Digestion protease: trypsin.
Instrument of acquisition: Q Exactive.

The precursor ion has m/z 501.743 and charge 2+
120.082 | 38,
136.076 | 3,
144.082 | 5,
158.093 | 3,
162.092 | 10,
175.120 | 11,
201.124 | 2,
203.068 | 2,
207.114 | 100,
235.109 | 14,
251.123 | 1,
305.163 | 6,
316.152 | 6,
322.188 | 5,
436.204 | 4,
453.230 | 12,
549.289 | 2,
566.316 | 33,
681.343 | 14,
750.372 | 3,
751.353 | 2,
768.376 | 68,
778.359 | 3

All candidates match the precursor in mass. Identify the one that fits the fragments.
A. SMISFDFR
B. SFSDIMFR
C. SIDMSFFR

The peptide is SFSDIMFR (B).

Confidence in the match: 99%
Ions assigned: 207.114 is a(2)+; 768.376 is y(6)+; 120.082 is imm F; 566.316 is y(4)+; 235.109 is b(2)+; 681.343 is y(5)+; 453.230 is y(3)+; 175.120 is y(1)+; 316.152 is internal SDI; 305.163 is y(2)-NH3+; 322.188 is y(2)+; 436.204 is y(3)-NH3+; 750.372 is y(6)-H2O+; 158.093 is y(1)-NH3+; 203.068 is internal SD; 549.289 is y(4)-NH3+; 751.353 is y(6)-NH3+